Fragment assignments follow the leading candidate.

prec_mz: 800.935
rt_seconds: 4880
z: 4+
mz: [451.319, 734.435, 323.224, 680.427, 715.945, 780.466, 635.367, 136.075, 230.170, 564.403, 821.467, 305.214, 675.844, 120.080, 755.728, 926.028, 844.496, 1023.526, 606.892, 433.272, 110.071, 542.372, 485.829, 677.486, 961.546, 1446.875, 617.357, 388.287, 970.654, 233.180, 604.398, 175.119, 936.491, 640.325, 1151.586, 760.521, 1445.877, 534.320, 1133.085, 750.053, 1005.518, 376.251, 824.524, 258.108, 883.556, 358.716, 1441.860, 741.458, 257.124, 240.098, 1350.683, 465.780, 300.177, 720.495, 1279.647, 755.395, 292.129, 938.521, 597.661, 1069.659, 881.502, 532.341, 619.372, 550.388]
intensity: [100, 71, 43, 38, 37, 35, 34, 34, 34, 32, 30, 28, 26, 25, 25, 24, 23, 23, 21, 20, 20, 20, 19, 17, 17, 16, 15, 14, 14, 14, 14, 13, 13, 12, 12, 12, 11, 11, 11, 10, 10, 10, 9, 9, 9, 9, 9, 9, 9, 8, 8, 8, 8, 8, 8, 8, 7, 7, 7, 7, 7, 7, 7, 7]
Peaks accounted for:
  451.319 y1
  970.654 y3
  485.829 y3++
  542.372 y4++
  606.892 y5++
  680.427 y6++
  715.945 y7++
  780.466 y8++
  844.496 y9++
  926.028 y10++
  961.546 y11++
  433.272 b1
  534.320 b2
  635.367 b3
  734.435 b4
  821.467 b5
  936.491 b6
  1023.526 b7
  1151.586 b8
  1279.647 b9
  1350.683 b10
  617.357 b3-H2O
  1005.518 b7-H2O
  240.098 QE-H2O internal
  257.124 QQ internal
  258.108 QE internal
  292.129 YQ internal
  120.080 immonium F
  136.075 immonium Y
  305.214 cleaved tag
Likeliest peptide: [TMTpro]-QTTVSN[Deamidated]SQQAYQEAFEISK[TMTpro]K[TMTpro] (98%)
Calculated monoisotopic mass: 3199.7183 Da
Matched intensity: 61%
Source protein: 14-3-3 protein beta/alpha (YWHAB, P31946)
Protein positions: 141-160
Taxon: Homo sapiens
Residues the ladder does not order: S18-K19

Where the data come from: Sample from Homo sapiens. The digestion used trypsin. Spectra were recorded on Orbitrap Exploris 480 using HCD fragmentation.